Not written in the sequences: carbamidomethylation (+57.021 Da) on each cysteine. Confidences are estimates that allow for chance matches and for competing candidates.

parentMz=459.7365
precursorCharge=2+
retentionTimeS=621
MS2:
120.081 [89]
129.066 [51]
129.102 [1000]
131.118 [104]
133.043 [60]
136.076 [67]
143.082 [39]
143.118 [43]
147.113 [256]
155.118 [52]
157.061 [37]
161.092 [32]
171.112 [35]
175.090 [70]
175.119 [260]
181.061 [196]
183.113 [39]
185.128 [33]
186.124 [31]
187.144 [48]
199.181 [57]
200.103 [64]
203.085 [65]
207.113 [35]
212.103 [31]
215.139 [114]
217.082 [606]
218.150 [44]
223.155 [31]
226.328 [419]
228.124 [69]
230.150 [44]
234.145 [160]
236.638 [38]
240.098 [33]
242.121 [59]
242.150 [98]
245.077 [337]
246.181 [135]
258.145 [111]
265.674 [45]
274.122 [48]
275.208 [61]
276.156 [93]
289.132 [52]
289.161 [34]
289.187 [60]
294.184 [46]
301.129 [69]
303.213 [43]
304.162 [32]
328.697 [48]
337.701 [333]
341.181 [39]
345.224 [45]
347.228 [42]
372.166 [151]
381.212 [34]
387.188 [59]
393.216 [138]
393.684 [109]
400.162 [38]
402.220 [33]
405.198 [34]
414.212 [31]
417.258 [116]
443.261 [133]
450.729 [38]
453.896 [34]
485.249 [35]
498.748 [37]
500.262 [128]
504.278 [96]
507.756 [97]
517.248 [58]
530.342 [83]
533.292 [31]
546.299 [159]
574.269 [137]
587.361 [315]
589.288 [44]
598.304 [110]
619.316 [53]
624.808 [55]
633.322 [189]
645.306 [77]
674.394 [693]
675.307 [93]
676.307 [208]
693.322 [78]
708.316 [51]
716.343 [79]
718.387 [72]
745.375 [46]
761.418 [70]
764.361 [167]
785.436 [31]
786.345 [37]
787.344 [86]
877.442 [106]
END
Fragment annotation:
y1-H2O	129.102
y1	147.113
a2	217.082
b2	245.077
int(SGL)	258.145
y4 2+	265.674
y5 2+	294.184
y2	303.213
y6-H2O 2+	328.697
y6 2+	337.701
int(ESGL)	387.188
y7-H2O 2+	393.216
y7 2+	402.220
y3	417.258
precursor-H2O 2+	450.729
y4	530.342
y5	587.361
y6	674.394
Putative IDs:
#1 DESGLNRK | 99%
Modified residues: none | Error: +1.9 ppm | Intensity explained: 40% | Backbone bonds with an ion: 7 of 7 | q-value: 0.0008 | Neutral mass: 917.458 Da
Likely also present: KAYHLACKEEK/3 at m/z 459.57, with y2 276.156, y3 405.198, b4 500.262, y4 533.292, y5 693.322, y6 764.361, y7 877.442

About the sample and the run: The sample derives from Rattus norvegicus. Conditions of this sample: strain: Brown Norway; material: visual cortex. The digesting enzyme was trypsin. MS instrument: Orbitrap Exploris 480.